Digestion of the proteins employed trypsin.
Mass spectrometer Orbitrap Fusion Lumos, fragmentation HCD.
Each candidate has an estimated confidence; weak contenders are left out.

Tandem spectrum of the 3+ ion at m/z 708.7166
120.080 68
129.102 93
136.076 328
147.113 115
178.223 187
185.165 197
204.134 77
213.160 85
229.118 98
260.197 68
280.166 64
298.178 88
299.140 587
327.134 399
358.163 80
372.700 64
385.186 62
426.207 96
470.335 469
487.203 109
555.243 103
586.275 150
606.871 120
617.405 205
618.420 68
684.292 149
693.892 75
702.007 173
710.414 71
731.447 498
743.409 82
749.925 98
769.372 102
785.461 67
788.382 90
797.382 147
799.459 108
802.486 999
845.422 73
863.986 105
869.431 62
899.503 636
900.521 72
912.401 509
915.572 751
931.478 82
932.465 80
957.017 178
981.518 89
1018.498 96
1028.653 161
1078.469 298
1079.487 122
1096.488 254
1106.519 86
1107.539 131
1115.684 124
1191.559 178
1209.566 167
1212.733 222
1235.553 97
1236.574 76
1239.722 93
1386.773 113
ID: YYVEELDPSLLANFPLLK (prob. 99%)
Modified residues: none | Elemental formula: C102H154N20O29 | Theoretical neutral mass: 2123.1191 Da | Bonds covered: 15 of 17 | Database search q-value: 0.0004 | Precursor neutral mass: 2123.128 Da
Peaks accounted for:
147.113 y1 +K
260.197 y2 +L
470.335 y4 +PL
617.405 y5 +F
731.447 y6 +N
802.486 y7 +A
915.572 y8 +L
1028.653 y9 +L
1115.684 y10 +S
1212.733 y11 +P
606.871 y11(2+)
785.461 y14(2+) +ELD
899.503 y16(2+) +VE
327.134 b2 +YY
426.207 b3 +V
555.243 b4 +E
684.292 b5 +E
797.382 b6 +L
912.401 b7 +D
1096.488 b9 +PS
1209.566 b10 +L
129.102 y1-H2O
1078.469 b9-H2O
1191.559 b10-H2O
299.140 a2
229.118 int(VE)
280.166 int(PSL-H2O)
298.178 int(PSL)
358.163 int(VEE)
487.203 int(EELD)
120.080 Imm-F
136.076 Imm-Y